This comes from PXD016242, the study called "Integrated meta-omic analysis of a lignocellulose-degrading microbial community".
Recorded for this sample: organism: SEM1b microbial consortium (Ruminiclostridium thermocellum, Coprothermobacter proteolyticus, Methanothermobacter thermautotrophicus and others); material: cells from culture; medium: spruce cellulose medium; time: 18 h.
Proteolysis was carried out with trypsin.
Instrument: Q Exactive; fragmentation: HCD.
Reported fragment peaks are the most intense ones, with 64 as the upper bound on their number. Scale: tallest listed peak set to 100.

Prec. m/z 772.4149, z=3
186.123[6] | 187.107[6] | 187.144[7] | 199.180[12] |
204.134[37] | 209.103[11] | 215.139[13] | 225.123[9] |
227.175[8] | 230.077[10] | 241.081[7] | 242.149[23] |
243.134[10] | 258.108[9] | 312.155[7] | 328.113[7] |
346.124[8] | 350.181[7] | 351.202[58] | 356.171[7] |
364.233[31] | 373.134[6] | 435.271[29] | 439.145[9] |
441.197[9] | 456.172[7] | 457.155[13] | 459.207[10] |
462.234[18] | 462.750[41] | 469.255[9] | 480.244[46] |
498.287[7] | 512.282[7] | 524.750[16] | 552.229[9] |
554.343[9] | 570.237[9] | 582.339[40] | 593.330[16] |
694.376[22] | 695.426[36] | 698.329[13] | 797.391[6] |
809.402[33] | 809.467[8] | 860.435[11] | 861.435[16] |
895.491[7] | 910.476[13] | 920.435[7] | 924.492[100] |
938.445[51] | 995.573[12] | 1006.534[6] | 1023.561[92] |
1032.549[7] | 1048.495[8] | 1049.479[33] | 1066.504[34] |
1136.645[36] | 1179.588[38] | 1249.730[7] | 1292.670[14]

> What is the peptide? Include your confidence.
LLHAFINDVILQEDTIEFGK - 99%

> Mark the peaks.
186.123 = y2-H2O, 187.107 = y2-NH3, 187.144 = internal-TI-CO, 199.180 = a2, 204.134 = y2, 209.103 = internal-HA, 215.139 = internal-TI, 225.123 = internal-IE-H2O, 227.175 = b2, 230.077 = internal-ND, 242.149 = internal-LQ, 243.134 = internal-IE, 258.108 = internal-QE, 328.113 = internal-EDT-H2O, 346.124 = internal-EDT, 351.202 = y3, 356.171 = internal-HAF, 364.233 = b3, 373.134 = internal-QED, 435.271 = b4, 459.207 = internal-EDTI, 462.234 = y4-H2O, 462.750 = b8 2+, 469.255 = internal-LHAF, 480.244 = y4, 512.282 = b9 2+, 524.750 = y9-H2O 2+, 554.343 = a5, 582.339 = b5, 593.330 = y5, 694.376 = y6, 695.426 = b6, 809.402 = y7, 809.467 = b7, 920.435 = y8-H2O, 924.492 = b8, 938.445 = y8, 1006.534 = b9-NH3, 1023.561 = b9, 1048.495 = y9-H2O, 1049.479 = y9-NH3, 1066.504 = y9, 1136.645 = b10, 1179.588 = y10, 1249.730 = b11, 1292.670 = y11